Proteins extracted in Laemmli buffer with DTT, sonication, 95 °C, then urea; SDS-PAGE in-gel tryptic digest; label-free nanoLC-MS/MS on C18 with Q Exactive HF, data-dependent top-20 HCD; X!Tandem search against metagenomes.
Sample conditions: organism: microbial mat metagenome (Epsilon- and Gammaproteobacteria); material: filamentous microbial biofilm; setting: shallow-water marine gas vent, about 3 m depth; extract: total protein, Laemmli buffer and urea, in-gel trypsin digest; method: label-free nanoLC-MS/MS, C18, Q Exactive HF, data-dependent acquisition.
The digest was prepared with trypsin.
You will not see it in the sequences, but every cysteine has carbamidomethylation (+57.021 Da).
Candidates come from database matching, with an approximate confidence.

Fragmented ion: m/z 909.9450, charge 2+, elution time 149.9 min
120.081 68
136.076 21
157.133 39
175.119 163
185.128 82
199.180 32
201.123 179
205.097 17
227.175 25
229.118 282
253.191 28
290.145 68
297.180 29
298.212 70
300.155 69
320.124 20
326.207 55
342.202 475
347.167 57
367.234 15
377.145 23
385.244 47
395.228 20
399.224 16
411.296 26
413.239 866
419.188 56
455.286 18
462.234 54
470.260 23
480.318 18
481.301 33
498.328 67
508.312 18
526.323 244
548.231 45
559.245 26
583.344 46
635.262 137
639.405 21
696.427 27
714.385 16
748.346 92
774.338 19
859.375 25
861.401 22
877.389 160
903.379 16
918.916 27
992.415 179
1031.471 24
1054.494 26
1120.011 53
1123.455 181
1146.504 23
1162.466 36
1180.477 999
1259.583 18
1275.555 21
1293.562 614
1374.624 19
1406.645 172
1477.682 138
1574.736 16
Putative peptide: DIIAILGMDELSEEDR (0.99)
PTMs: none
Chemical formula: C76H127N19O30S
Calculated monoisotopic mass: 1817.8717 Da
Matched intensity: 86%
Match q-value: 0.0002
Interpreted peaks:
* 175.119 = y1+ +R
* 290.145 = y2+ +D
* 419.188 = y3+ +E
* 548.231 = y4+ +E
* 635.262 = y5+ +S
* 748.346 = y6+ +L
* 877.389 = y7+ +E
* 992.415 = y8+ +D
* 1123.455 = y9+ +M
* 1180.477 = y10+ +G
* 1293.562 = y11+ +L
* 1406.645 = y12+ +I
* 1477.682 = y13+ +A
* 229.118 = b2+ +DI
* 342.202 = b3+ +I
* 413.239 = b4+ +A
* 526.323 = b5+ +I
* 639.405 = b6+ +L
* 696.427 = b7+ +G
* 859.375 = y7-H2O+
* 1162.466 = y10-H2O+
* 1275.555 = y11-H2O+
* 395.228 = b4-H2O+
* 508.312 = b5-H2O+
* 201.123 = a2+
* 385.244 = a4+
* 498.328 = a5+
* 157.133 = internal-IA-CO
* 185.128 = internal-IA
* 199.180 = internal-II-CO
* 227.175 = internal-II
* 298.212 = internal-IIA
* 411.296 = internal-IIAI